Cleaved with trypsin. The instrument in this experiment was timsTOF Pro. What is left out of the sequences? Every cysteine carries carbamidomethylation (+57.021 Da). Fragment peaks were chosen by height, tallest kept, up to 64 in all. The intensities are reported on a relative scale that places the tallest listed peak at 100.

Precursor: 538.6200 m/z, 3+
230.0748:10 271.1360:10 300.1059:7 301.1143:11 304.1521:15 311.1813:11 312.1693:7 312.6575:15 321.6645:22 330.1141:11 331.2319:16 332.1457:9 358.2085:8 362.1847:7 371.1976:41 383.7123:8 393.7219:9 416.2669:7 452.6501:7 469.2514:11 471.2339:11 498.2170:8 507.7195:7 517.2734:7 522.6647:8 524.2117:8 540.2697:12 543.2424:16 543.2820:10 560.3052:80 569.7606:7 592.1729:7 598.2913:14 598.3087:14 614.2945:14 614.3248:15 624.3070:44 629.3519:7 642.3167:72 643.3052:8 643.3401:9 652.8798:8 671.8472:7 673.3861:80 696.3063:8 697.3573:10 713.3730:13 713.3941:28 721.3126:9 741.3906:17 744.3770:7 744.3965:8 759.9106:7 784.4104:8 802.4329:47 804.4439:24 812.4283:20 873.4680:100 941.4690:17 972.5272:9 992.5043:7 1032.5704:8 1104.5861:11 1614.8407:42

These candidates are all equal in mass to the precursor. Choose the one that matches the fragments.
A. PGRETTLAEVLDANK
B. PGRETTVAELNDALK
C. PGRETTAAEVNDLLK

B = PGRETTVAELNDALK. Count of matched b and y ions: 6 for A, 15 for B and 6 for C.

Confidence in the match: 0.99
Fragment annotation: 230.0748 int ND, 271.1360 b_5^2, 301.1143 int NDA, 311.1813 b_3, 312.6575 b_6-18^2, 321.6645 b_6^2, 331.2319 y_3, 332.1457 int ETT, 371.1976 b_7^2, 471.2339 b_9^2, 543.2820 y_5-17, 560.3052 y_5, 614.3248 a_6, 624.3070 b_6-18, 642.3167 b_6, 643.3401 y_12-18^2, 673.3861 y_6, 713.3941 a_7, 741.3906 b_7, 784.4104 y_7-18, 802.4329 y_7, 812.4283 b_8, 873.4680 y_8, 941.4690 b_9, 972.5272 y_9